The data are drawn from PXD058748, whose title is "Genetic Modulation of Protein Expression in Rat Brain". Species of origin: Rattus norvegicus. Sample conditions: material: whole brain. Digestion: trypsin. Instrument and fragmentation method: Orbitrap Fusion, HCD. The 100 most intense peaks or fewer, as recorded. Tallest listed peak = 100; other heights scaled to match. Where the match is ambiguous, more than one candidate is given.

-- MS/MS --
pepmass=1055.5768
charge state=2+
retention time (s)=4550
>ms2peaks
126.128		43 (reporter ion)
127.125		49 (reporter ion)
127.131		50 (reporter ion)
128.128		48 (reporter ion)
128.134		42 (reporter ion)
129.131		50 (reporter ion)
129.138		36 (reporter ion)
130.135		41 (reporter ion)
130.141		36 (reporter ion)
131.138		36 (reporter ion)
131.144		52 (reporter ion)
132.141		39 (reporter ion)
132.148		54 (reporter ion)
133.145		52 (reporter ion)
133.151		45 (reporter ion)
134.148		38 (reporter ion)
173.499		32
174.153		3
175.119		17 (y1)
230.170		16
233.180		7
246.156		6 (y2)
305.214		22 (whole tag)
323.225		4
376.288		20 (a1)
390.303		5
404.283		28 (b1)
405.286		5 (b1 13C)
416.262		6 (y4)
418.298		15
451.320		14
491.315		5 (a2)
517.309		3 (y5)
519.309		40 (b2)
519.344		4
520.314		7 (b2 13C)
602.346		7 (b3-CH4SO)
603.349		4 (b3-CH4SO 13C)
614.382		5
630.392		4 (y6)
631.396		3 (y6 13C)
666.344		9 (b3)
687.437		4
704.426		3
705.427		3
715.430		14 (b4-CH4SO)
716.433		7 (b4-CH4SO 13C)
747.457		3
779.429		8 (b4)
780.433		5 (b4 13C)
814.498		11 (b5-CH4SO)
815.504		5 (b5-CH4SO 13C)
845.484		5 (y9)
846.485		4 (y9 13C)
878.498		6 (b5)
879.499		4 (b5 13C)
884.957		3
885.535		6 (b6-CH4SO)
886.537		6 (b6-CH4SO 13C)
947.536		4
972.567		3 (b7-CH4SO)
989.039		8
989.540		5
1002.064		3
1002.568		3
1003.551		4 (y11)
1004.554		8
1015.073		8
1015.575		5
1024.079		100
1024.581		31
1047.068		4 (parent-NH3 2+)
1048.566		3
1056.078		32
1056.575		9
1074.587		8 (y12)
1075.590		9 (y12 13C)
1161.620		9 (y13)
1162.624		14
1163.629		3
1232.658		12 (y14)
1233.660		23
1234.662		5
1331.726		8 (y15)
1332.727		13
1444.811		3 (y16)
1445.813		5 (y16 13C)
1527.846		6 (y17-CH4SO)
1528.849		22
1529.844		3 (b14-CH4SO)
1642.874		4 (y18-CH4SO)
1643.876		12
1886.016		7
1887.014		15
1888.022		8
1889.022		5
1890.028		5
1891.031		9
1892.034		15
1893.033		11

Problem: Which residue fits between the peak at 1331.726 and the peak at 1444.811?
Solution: The step is 113.085; leucine or isoleucine (L/I) has residue mass 113.084 and matches it.

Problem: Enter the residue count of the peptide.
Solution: 19 residues long.

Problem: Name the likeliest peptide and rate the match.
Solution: [TMTpro]-VDM[Oxidation]LVASAGTGGTITGIAR (firm, 99%)

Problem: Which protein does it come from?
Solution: Cystathionine beta-synthase (Cbs, P32232), residues 245 to 263.

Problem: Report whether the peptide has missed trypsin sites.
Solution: None were missed.

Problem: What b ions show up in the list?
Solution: b1, b2, b3, b4 and b5.

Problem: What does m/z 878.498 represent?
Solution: m/z 878.498 is b5: the first 5 residues (VDMLV), charge 1+.